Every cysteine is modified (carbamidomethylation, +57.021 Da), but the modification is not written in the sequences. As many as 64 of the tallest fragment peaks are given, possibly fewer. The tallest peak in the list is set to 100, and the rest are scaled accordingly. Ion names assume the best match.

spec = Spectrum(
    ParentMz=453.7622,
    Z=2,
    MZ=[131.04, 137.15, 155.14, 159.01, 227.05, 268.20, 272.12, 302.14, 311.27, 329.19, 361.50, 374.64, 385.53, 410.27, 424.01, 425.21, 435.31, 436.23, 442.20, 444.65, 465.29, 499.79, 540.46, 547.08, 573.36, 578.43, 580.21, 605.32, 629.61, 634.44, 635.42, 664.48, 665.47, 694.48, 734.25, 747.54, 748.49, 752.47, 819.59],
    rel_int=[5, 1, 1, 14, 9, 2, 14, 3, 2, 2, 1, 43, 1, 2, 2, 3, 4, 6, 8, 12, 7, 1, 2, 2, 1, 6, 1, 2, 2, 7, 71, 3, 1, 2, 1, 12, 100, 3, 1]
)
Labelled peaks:
y1: 155.14
y2: 302.14
y3: 465.29
y4: 578.43
y5: 635.42
y6: 748.49
y6++: 374.64
b2: 159.01
b3: 272.12
b4: 329.19
b5: 442.20
b6: 605.32
b7: 752.47
b5-NH3: 425.21
a2: 131.04
p-H2O++: 444.65
Candidate: SALGIYFK(+8)
Reliability: 0.75

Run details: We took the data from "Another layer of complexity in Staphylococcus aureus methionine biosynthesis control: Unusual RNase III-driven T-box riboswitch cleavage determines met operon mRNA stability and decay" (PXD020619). Sample organism: Staphylococcus aureus subsp. aureus str. Newman. Sample details: strain: Newman; material: cells; medium: chemically defined medium without methionine; treatment: methionine addition after methionine deprivation; dose: 10 mM methionine. Protease used: trypsin. The fragment scans are low resolution (about ±0.5 m/z).